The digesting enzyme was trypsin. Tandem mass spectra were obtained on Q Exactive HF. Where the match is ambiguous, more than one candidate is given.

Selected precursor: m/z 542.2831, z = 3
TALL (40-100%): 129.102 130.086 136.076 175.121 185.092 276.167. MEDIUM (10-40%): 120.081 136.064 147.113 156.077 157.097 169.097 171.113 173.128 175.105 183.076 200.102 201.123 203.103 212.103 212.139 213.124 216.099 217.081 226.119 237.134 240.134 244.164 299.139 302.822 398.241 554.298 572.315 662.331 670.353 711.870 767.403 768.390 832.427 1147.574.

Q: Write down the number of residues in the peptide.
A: It has 15 residues.

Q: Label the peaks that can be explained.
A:
- 175.105: a2
- 175.121: y1
- 185.092: b2-H2O
- 203.103: b2
- 276.167: y2
- 554.298: y10(2+)
- 662.331: y12(2+)
- 670.353: y6
- 711.870: y13(2+)
- 767.403: y7

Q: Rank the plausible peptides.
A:
1. TTVTDSPRPPAPETR, probability 99%

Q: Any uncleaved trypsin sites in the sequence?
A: No missed cleavages.

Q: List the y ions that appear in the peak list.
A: y1, y2, y6, y7, y10, y12 and y13.

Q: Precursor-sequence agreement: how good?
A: Calculated m/z 542.2812 implies an error of +3.6 ppm.

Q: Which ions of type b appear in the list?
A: b2.